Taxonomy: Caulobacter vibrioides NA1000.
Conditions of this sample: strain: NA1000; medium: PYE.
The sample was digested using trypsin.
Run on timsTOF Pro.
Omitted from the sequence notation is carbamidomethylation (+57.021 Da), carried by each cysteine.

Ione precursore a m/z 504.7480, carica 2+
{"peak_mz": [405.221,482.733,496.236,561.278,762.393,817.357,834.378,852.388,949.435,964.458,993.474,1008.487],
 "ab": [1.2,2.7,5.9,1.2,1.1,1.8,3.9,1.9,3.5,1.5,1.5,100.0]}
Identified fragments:
852.388  y(7)
561.278  b(4)
834.378  b(7)
817.357  b(7)-NH3
405.221  a(3)
496.236  precursor-NH3++
1008.487  precursor
First choice: RFEQTGDR (0.90)
Calculated monoisotopic mass: 1007.4785 Da; Mass error: +3.0 ppm; Intensity explained: 92%; Bond coverage: 3 of 7; Organism: Caulobacter vibrioides; Measured neutral mass: 1007.481 Da; Residues the ladder does not order: F2-Q4, T5-D7